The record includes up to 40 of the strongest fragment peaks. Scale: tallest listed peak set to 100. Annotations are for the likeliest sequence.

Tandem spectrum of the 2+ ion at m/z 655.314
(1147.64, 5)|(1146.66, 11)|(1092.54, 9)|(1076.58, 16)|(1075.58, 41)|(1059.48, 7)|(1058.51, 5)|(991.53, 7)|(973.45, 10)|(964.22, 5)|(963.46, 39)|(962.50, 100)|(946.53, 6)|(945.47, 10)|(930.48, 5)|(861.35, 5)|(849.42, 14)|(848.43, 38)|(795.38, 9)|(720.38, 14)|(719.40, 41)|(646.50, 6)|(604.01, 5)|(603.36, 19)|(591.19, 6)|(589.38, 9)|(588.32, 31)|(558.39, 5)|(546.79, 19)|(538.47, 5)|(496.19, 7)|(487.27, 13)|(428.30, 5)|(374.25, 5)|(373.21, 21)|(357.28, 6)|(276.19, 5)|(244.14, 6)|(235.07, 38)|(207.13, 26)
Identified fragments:
  207.13 a2
  235.07 b2
  276.19 y2
  373.21 y3
  374.25 y3 13C
  487.27 y4
  538.47 y9 2+
  588.32 y5
  589.38 y5 13C
  591.19 b5
  646.50 prec-H2O 2+
  719.40 y6
  720.38 y6 13C
  795.38 a7
  848.43 y7
  849.42 y7 13C
  945.47 y8-NH3
  946.53 y8-NH3 13C
  962.50 y8
  963.46 y8 13C
  1058.51 y9-NH3
  1075.58 y9
  1076.58 y9 13C
  1146.66 y10
  1147.64 y10 13C
Best hit: YAINEMTNPTR (secure, 99%)
Modified residues: none; Chemical formula: C55H88N16O19S; Matched intensity: 81%; Measured neutral mass: 1308.613 Da; Order taken from the database: T10-R11

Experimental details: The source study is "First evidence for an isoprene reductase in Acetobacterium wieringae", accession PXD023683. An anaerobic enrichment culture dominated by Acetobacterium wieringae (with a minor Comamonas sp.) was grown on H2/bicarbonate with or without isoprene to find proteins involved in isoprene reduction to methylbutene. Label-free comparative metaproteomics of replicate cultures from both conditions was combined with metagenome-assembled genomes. Protein cleavage by trypsin. How were the spectra acquired? On Orbitrap Fusion Lumos, using HCD. Fragment tolerance: 0.5 m/z.